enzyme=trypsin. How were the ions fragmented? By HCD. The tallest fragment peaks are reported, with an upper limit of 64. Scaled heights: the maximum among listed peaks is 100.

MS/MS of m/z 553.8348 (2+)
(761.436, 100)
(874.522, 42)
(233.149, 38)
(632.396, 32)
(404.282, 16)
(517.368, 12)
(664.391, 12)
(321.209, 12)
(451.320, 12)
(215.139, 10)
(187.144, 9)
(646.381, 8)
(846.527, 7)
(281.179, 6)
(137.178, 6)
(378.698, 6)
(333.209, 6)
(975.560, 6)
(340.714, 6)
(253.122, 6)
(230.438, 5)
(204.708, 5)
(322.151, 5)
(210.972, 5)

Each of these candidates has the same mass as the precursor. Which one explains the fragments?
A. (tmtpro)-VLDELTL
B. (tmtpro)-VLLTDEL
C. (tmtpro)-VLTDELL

Choose A, (tmtpro)-VLDELTL.

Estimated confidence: 0.85
Also possible: (tmtpro)-VLDEITL [0.15]
Ion assignments, taking the likeliest candidate: b4 at 761.436, b5 at 874.522, y2 at 233.149, b3 at 632.396, b1 at 404.282, b2 at 517.368, y2-H2O at 215.139, a5 at 846.527, b6 at 975.560